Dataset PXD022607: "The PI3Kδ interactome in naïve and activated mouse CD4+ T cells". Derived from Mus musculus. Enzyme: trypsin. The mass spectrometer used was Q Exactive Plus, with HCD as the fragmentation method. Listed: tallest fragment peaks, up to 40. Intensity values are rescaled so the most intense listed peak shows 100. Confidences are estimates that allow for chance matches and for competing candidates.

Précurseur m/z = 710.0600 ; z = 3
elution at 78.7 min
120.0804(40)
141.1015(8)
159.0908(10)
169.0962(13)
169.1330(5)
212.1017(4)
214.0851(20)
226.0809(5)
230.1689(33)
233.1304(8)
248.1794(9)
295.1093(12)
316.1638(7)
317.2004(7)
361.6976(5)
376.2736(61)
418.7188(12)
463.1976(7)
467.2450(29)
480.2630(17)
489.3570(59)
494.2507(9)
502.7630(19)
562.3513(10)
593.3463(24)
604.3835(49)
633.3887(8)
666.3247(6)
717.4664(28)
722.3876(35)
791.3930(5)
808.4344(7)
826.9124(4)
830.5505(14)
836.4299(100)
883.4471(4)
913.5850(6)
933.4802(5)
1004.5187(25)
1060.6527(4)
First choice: (tmt)-SYLENPAFM(ox)LLDLK(tmt), very strong, 99%
Backbone bonds with an ion: 12 of 13
From protein: Lipoamide acyltransferase component of branched-chain alpha-keto acid dehydrogenase complex, mitochondrial (Dbt, P53395)
Residues: 469-482
Observed mass: 2127.158 Da
Identified fragments:
- 120.0804: imm F
- 141.1015: PA-28 internal
- 169.0962: PA internal
- 212.1017: NP internal
- 230.1689: tag ion
- 295.1093: FM(ox) internal
- 316.1638: PAF internal
- 317.2004: b1
- 376.2736: y1
- 463.1976: PAFM(ox) internal
- 480.2630: b2
- 489.3570: y2
- 593.3463: b3
- 604.3835: y3
- 717.4664: y4
- 722.3876: b4
- 808.4344: a5
- 830.5505: y5
- 836.4299: b5
- 913.5850: y6-64
- 933.4802: b6
- 1004.5187: b7
- 1060.6527: y7-64